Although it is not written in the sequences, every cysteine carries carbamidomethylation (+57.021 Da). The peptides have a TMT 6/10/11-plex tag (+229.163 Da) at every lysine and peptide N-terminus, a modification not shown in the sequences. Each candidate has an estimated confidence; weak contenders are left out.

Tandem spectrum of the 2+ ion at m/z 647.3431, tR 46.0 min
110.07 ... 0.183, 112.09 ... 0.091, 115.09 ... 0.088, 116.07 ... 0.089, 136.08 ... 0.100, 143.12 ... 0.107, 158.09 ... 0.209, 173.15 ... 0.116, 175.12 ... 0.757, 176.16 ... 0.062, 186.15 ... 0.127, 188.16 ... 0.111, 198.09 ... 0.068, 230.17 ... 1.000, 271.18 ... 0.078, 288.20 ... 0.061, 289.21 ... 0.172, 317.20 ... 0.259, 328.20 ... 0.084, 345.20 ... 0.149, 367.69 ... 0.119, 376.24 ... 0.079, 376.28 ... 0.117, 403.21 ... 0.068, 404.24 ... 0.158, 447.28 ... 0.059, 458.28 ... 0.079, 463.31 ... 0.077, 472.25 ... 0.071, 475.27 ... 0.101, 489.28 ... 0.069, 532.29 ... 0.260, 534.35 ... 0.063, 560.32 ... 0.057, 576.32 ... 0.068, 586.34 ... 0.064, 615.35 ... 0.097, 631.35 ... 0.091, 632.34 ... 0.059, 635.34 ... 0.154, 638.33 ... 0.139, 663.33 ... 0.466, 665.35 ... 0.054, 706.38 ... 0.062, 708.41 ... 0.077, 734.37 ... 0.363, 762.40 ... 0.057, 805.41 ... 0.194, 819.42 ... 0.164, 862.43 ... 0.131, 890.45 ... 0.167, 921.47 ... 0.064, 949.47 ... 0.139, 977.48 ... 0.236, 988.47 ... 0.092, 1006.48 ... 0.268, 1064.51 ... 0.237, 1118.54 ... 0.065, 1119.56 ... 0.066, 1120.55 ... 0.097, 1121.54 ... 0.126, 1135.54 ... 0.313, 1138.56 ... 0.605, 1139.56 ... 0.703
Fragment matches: 175.12 (y1), 288.20 (y2), 489.28 (y5), 560.32 (y6), 631.35 (y7), 762.40 (y8), 819.42 (y9), 890.45 (y10), 977.48 (y11), 317.20 (b1), 404.24 (b2), 475.27 (b3), 532.29 (b4), 663.33 (b5), 734.37 (b6), 805.41 (b7), 862.43 (b8), 949.47 (b9), 1006.48 (b10), 1119.56 (b11), 158.09 (y1-NH3), 271.18 (y2-NH3), 328.20 (y3-NH3), 472.25 (y5-NH3), 988.47 (b10-H2O), 289.21 (a1), 376.24 (a2), 447.28 (a3), 635.34 (a5), 706.38 (a6), 921.47 (a9), 638.33 (prec-H2O^2), 112.09 (immonium R-NH3), 230.17 (intact tag)
Top candidate: SSAGMAAGSGIR (confidence 0.99)
Mods: only the fixed ones | Error: +0.5 ppm | Bonds covered: 11 of 11 | Observed mass: 1292.672 Da | Order not fixed by the main ion series: none

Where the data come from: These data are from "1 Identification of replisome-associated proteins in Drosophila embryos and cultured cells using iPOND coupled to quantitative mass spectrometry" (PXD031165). The biological source of the sample is Drosophila melanogaster. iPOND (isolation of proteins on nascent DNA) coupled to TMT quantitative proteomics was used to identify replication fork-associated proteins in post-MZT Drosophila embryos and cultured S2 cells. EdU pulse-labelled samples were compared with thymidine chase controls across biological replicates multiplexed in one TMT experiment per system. Sample details: extract: iPOND streptavidin pull-down of EdU-labelled nascent chromatin; multiplexed conditions: EdU pulse and thymidine chase replicates. Protein cleavage by trypsin. The fragments were produced by HCD.